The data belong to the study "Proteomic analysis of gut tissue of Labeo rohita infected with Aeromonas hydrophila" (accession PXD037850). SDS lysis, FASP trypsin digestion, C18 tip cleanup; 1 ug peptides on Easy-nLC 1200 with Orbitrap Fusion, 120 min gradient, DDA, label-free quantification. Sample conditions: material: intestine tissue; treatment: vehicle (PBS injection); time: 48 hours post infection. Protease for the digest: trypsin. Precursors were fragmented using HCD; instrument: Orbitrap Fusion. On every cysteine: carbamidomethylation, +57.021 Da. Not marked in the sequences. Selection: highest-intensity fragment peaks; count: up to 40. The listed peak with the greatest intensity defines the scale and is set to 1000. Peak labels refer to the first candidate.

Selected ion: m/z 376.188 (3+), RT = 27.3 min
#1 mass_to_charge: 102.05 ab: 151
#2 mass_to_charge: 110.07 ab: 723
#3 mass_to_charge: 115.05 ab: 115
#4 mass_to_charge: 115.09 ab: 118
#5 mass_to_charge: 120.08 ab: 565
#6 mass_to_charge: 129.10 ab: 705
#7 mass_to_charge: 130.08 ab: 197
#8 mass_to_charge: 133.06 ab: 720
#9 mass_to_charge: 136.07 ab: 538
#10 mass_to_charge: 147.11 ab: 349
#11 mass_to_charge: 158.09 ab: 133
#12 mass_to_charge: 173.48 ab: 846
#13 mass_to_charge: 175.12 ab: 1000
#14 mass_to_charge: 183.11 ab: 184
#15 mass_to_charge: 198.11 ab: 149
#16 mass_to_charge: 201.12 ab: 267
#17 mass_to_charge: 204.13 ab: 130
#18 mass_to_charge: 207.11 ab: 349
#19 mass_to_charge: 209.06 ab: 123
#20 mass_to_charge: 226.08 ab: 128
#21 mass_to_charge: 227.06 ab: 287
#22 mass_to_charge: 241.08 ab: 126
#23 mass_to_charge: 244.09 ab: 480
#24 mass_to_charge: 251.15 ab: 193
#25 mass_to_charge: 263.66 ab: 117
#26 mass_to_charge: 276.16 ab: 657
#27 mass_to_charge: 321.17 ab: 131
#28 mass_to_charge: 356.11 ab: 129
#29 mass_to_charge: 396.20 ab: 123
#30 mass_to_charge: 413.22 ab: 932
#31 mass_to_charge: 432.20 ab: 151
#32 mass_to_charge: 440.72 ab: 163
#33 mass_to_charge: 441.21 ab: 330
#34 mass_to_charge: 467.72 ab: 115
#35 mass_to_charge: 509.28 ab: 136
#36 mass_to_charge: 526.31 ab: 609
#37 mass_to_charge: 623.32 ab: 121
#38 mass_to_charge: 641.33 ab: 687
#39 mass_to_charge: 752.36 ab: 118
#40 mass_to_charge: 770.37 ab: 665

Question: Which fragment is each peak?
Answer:
175.12: y(1)
413.22: y(3)
110.07: imm(H)
641.33: y(5)
770.37: y(6)
276.16: y(2)
526.31: y(4)
244.09: internal DQ
207.11: y(3)^2+
441.21: y(7)-NH3^2+
201.12: a(2)
251.15: internal LH
440.72: y(7)-H2O^2+
102.05: imm(E)
198.11: y(3)-H2O^2+
509.28: y(4)-NH3
158.09: y(1)-NH3
321.17: y(5)^2+
396.20: y(3)-NH3
623.32: y(5)-H2O
752.36: y(6)-H2O
263.66: y(4)^2+

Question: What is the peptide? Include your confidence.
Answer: IDQEDLHTR - 99%